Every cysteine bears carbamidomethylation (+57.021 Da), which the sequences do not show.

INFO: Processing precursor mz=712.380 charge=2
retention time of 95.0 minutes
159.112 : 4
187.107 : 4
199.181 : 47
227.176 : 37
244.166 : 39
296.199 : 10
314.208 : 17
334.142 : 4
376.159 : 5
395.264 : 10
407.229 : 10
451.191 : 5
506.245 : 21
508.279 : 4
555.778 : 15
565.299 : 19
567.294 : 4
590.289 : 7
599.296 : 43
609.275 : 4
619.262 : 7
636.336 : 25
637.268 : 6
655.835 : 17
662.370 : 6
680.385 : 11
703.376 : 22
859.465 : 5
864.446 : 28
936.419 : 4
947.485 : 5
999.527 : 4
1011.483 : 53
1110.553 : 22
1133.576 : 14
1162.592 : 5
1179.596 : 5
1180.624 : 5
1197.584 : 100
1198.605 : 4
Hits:
#1 LLSVM(ox)K(succ)AGTYPK | very high, 99%
Elemental formula: C64H106N14O20S
Calculated monoisotopic mass: 1422.7429 Da
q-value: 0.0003
From protein: ATP synthase subunit gamma, mitochondrial (ATP3, P38077)
Protein positions: 183-194
Stretches of unproven order: P11-K12
Fragment annotation: 244.166 y2, 407.229 y3, 508.279 y4, 565.299 y5, 636.336 y6, 864.446 y7, 1011.483 y8, 506.245 y8^2, 1110.553 y9, 555.778 y9^2, 1197.584 y10, 599.296 y10^2, 655.835 y11^2, 227.176 b2, 314.208 b3, 859.465 b7, 947.485 y8-64, 567.294 y10-64^2, 590.289 y10-18^2, 296.199 b3-18, 395.264 b4-18, 999.527 b9-18, 1162.592 b10-18, 199.181 a2, 680.385 prec-64^2, 703.376 prec-18^2, 159.112 int(SV-28), 187.107 int(SV), 334.142 int(SVM(ox))

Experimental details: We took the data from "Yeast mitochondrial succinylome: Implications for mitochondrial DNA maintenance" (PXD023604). The material is from Saccharomyces cerevisiae. The study maps lysine succinylation of proteins in purified mitochondria of Saccharomyces cerevisiae. Mitoplasts from wild type and an LSC1 deletion strain (succinyl-CoA ligase subunit) were analysed in biological triplicates, with anti-succinyllysine enrichment and a protein background aliquot. The digest was prepared with trypsin. The mass spectrometer used was LTQ Orbitrap Elite, with HCD as the fragmentation method.